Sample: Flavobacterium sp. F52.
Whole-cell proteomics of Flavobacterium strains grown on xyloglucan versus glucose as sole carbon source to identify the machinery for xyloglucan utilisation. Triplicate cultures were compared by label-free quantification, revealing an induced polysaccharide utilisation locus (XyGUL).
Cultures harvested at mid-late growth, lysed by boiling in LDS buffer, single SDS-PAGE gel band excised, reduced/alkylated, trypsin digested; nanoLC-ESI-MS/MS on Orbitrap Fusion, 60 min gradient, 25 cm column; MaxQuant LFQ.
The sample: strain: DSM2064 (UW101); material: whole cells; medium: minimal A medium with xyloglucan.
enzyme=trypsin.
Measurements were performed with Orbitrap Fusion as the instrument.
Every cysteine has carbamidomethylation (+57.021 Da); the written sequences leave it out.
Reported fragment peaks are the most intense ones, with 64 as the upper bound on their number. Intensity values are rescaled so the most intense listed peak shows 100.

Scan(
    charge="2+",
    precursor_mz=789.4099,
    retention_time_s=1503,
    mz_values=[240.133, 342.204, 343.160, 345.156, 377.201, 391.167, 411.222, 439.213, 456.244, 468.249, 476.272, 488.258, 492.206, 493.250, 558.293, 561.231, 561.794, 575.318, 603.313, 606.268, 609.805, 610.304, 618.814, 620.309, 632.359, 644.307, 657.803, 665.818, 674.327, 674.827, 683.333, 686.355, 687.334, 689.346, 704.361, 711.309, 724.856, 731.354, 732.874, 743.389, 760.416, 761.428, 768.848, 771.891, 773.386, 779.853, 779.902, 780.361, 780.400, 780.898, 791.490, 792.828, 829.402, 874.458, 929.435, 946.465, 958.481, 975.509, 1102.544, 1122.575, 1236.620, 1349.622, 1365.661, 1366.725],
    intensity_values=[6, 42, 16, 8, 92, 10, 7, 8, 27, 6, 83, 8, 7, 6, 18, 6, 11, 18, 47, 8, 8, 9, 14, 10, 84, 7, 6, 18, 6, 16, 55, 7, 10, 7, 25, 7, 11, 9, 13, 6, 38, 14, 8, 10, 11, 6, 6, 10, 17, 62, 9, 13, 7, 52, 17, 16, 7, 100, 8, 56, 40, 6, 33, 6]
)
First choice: IVENFTNQGVVTEK (prob. 0.99)
Precursor mass error: -2.8 ppm
Intensity explained: 81%
Cleavages seen: 10 of 13
Precursor neutral mass: 1576.805 Da
Peaks accounted for: b3 at 342.204; int(VEN) at 343.160; y3 at 377.201; b4-17 at 439.213; b4 at 456.244; y4 at 476.272; y9^2 at 488.258; int(ENFT) at 492.206; y10^2 at 561.794; a5 at 575.318; b5 at 603.313; y11-18^2 at 609.805; y11-17^2 at 610.304; y11^2 at 618.814; y6 at 632.359; y12-18^2 at 674.327; y12-17^2 at 674.827; y12^2 at 683.333; b6-18 at 686.355; b6-17 at 687.334; b6 at 704.361; y13^2 at 732.874; y7-17 at 743.389; y7 at 760.416; precursor-18^2 at 780.400; precursor-17^2 at 780.898; y8 at 874.458; b8-17 at 929.435; b8 at 946.465; y9-17 at 958.481; y9 at 975.509; b10 at 1102.544; y10 at 1122.575; y11 at 1236.620; y12 at 1365.661